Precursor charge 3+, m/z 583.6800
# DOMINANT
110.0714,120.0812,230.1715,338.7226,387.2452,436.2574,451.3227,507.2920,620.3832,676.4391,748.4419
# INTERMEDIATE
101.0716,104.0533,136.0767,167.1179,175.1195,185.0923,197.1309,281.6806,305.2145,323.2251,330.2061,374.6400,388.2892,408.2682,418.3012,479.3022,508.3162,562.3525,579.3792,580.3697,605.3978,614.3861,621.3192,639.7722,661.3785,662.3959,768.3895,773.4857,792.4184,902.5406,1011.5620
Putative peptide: [+304.2071]-MALQLDPPQK[+304.2071], probability 0.99
Modified residues: a TMTpro tag on the N-terminus and a TMTpro tag on K10
Elemental formula: C66[13C]14H135N15[15N]4O21S
Bonds covered: 8 of 9
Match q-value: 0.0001
From protein: Diacylglycerol kinase delta (Dgkd, E9PUQ8)
Taxon: Mus musculus
Measured neutral mass: 1748.018 Da
Residues the ladder does not order: L5-D6
Peak labels: 101.0716 -> Imm-Q; 104.0533 -> Imm-M; 281.6806 -> y2-NH3++; 305.2145 -> cleaved tag; 330.2061 -> y3-NH3++; 338.7226 -> y3++; 387.2452 -> y4++; 408.2682 -> a1; 436.2574 -> b1; 451.3227 -> y1; 479.3022 -> a2; 507.2920 -> b2; 562.3525 -> y2-NH3; 579.3792 -> y2; 620.3832 -> b3; 676.4391 -> y3; 748.4419 -> b4; 773.4857 -> y4

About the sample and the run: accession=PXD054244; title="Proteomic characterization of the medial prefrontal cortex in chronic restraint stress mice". organism=Mus musculus. The sample: material: medial prefrontal cortex. The peptides result from digestion with trypsin. The measurements were made on Orbitrap Fusion Lumos.